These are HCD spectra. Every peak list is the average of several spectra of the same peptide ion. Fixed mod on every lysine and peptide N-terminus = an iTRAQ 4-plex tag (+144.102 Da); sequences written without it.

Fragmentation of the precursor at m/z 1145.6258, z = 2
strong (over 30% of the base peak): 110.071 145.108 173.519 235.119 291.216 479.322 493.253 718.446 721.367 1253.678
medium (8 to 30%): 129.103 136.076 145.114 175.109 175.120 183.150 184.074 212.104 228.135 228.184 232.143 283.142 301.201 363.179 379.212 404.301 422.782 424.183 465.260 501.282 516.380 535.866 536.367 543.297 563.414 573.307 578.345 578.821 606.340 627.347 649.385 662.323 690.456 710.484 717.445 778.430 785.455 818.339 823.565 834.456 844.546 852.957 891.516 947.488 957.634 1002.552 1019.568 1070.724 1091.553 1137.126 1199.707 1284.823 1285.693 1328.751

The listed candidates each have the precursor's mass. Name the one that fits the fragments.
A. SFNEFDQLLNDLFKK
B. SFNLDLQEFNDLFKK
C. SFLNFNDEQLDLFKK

The answer is B, SFNLDLQEFNDLFKK.

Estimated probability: 0.99
Peaks accounted for:
m/z 721.367: b5
m/z 291.216: y1
m/z 493.253: b3
m/z 145.108: intact tag
m/z 606.340: b4
m/z 823.565: y4
m/z 563.414: y2
m/z 232.143: b1
m/z 834.456: b6
m/z 710.484: y3
m/z 1137.126: precursor-NH3 2+
m/z 1199.707: y7
m/z 1091.553: b8
m/z 578.345: a4
m/z 465.260: a3
m/z 1328.751: y8
m/z 785.455: y10 2+
m/z 379.212: b2